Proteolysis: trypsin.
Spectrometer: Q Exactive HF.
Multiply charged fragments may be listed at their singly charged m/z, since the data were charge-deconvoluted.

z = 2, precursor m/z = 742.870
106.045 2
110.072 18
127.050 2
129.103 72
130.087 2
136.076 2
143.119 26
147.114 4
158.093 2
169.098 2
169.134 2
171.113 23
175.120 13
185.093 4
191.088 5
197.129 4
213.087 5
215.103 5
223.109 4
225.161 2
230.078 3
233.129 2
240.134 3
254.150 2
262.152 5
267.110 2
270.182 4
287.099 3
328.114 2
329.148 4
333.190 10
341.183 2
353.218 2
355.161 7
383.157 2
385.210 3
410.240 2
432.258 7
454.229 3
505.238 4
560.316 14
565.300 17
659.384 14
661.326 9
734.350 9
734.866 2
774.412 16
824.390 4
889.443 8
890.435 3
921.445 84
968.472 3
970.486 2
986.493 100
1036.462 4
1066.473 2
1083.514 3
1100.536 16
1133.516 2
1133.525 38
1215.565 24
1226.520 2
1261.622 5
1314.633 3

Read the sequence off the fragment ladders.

A precursor at m/z 742.870 with charge 2+ means a neutral mass of 1483.725 Da.

y ions in order from the C-terminus, measured from water plus a proton (19.018):
y1 175.120: +156.102 = R
y2 262.152: +87.032 = S
y3 333.190: +71.038 = A
y4 432.258: +99.068 = V
y5 560.316: +128.058 = Q
y6 659.384: +99.068 = V
y7 774.412: +115.028 = D
y8 889.443: +115.031 = D
y9 986.493: +97.050 = P
y10 1100.536: +114.043 = N
y11 1215.565: +115.029 = D
y12 1314.633: +99.068 = V
Intact peptide (MH+) less the final y ion: 170.10 = a mass that would fit A + V, or G + L/I

b ladder (N-terminus first), start = proton (1.007):
b2 171.113: +170.106 = a mass that would fit A + V, or G + L/I
b3 270.182: +99.069 = V
b4 385.210: +115.028 = D

These singly charged ions give only part of the sequence: (170.106 Da)VDNPDDVQVASR.

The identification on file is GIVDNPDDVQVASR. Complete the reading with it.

- GI: calculated 170.106, observed 170.106
The peptide's calculated mass is 1483.727 Da.

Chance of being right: 99%
Peak annotations: y9+ at 986.493, a2+ at 143.119, y11+ at 1215.565, b2+ at 171.113, y7+ at 774.412, y10+ at 1100.536, y5+ at 560.316, y6+ at 659.384, y1+ at 175.120, y3+ at 333.190, y8+ at 889.443, y4+ at 432.258, int. PD at 213.087, y2+ at 262.152, int. VD at 215.103, b3+ at 270.182, int. VDN at 329.148, int. PD-CO at 185.093, b10-NH3+ at 1036.462, b4+ at 385.210, y12+ at 1314.633, int. DN at 230.078, y10-NH3+ at 1083.514, int. PDD at 328.114, y1-NH3+ at 158.093